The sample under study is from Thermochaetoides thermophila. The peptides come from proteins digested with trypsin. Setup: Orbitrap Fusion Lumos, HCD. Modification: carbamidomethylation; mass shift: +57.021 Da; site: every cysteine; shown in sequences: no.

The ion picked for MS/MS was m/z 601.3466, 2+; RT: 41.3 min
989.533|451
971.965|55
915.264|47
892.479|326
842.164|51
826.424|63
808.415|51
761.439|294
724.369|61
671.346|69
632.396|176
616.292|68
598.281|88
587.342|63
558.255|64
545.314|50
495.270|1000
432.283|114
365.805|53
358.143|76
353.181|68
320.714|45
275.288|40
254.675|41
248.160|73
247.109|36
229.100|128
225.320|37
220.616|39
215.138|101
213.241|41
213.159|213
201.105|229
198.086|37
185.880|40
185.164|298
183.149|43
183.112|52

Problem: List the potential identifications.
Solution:
* VLPMETVLATK 99%

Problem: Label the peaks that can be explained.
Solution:
248.160,y2
432.283,y4
632.396,y6
761.439,y7
892.479,y8
989.533,y9
495.270,y9++
213.159,b2
671.346,b6
185.164,a2
201.105,PM-CO internal
229.100,PM internal
358.143,PME internal
558.255,PMETV internal

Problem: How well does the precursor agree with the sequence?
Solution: Calculation gives m/z 601.3467, hence an error of -0.1 ppm.

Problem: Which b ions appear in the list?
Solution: b2 and b6.

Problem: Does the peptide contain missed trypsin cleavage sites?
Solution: None were missed.